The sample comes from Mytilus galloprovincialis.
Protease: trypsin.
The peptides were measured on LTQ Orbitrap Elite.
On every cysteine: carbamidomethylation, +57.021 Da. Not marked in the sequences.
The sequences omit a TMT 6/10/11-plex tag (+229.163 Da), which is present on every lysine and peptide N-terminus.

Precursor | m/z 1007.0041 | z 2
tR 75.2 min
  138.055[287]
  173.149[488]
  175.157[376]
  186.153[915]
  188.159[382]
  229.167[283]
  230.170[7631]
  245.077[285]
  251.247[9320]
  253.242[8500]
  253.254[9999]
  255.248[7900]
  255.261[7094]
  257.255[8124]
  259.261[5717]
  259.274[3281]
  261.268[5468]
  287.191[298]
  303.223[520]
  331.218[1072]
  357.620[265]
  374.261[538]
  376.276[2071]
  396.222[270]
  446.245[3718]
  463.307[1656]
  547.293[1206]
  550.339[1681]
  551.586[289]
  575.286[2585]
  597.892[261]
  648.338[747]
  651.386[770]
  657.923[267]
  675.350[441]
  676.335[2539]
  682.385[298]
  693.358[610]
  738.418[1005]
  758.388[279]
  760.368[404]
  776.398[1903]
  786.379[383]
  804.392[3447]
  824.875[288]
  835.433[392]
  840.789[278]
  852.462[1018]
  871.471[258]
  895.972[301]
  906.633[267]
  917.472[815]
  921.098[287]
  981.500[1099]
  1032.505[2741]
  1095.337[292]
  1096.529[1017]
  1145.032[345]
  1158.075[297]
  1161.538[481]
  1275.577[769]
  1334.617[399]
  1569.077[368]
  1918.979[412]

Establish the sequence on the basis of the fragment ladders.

Given a precursor m/z of 1007.0041 and a charge of 2+, the neutral mass equals 2011.994 Da.

With water plus a proton (19.018) as the starting point, the y ladder from the C-terminus reads:
y1 376.276: +357.258 = K(+229.16)
y2 463.307: +87.031 = S
y3 550.339: +87.032 = S
y4 651.386: +101.047 = T
y5 738.418: +87.032 = S
y6 852.462: +114.044 = N
y7 981.500: +129.038 = E
y8 1096.529: +115.029 = D
Subtract the last y ion from the whole peptide (MH+): 916.47 = a stretch of undetermined residues

The b ladder begins at 1.007 (a proton) and is read from the N-terminus:
b1 331.218: +330.211 = T with the terminal +229.16
b2 446.245: +115.027 = D
b3 575.286: +129.041 = E
b4 676.335: +101.049 = T
b5 804.392: +128.057 = Q
b6 917.472: +113.080 = L/I
b7 1032.505: +115.033 = D
b8 1161.538: +129.033 = E
b9 1275.577: +114.039 = N

Calculated mass 2011.995 Da; matched peptide TDETQIDENSTSSK. The mass differences alone cannot distinguish L from I.

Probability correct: 0.99
Assigned peaks:
| m/z | ion |
|---|---|
| 376.276 | y(1) |
| 463.307 | y(2) |
| 550.339 | y(3) |
| 651.386 | y(4) |
| 738.418 | y(5) |
| 852.462 | y(6) |
| 981.500 | y(7) |
| 1096.529 | y(8) |
| 331.218 | b(1) |
| 446.245 | b(2) |
| 575.286 | b(3) |
| 676.335 | b(4) |
| 804.392 | b(5) |
| 917.472 | b(6) |
| 1032.505 | b(7) |
| 1161.538 | b(8) |
| 1275.577 | b(9) |
| 835.433 | y(6)-NH3 |
| 786.379 | b(5)-H2O |
| 303.223 | a(1) |
| 547.293 | a(3) |
| 648.338 | a(4) |
| 776.398 | a(5) |
| 230.170 | tag ion |